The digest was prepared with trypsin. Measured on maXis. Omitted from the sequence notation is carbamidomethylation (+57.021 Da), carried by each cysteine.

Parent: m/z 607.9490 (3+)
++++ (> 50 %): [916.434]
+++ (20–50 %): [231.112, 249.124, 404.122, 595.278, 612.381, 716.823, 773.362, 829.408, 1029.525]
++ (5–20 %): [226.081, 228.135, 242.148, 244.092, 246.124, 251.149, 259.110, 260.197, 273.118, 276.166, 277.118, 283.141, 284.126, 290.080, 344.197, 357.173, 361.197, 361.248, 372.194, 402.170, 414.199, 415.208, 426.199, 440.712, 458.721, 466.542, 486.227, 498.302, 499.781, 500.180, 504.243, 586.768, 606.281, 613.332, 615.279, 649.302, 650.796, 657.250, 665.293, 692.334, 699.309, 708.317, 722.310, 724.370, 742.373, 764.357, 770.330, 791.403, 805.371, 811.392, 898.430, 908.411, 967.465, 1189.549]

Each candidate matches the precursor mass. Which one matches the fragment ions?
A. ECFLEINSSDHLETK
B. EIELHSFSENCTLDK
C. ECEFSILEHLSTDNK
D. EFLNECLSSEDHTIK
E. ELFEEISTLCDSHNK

Answer: D
The b and y ion matches total 6 for A, 0 for B, 1 for C, 16 for D and 1 for E.

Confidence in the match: very strong, 99%
Matched peaks: [(226.081, "internal NE-H2O"), (228.135, "internal LN"), (244.092, "internal NE"), (249.124, "a2"), (259.110, "b2-H2O"), (260.197, "y2"), (277.118, "b2"), (290.080, "internal EC"), (361.248, "y3"), (372.194, "b3-H2O"), (404.122, "internal NEC"), (415.208, "y7++"), (458.721, "y8++"), (486.227, "b4-H2O"), (498.302, "y4"), (504.243, "b4"), (586.768, "y10-NH3++"), (595.278, "y10++"), (613.332, "y5"), (615.279, "b5-H2O"), (650.796, "y11-H2O++"), (708.317, "y12-NH3++"), (716.823, "y12++"), (724.370, "y6-H2O"), (742.373, "y6"), (764.357, "y13-H2O++"), (773.362, "y13++"), (811.392, "y7-H2O"), (829.408, "y7"), (898.430, "y8-H2O"), (916.434, "y8"), (1029.525, "y9"), (1189.549, "y10")]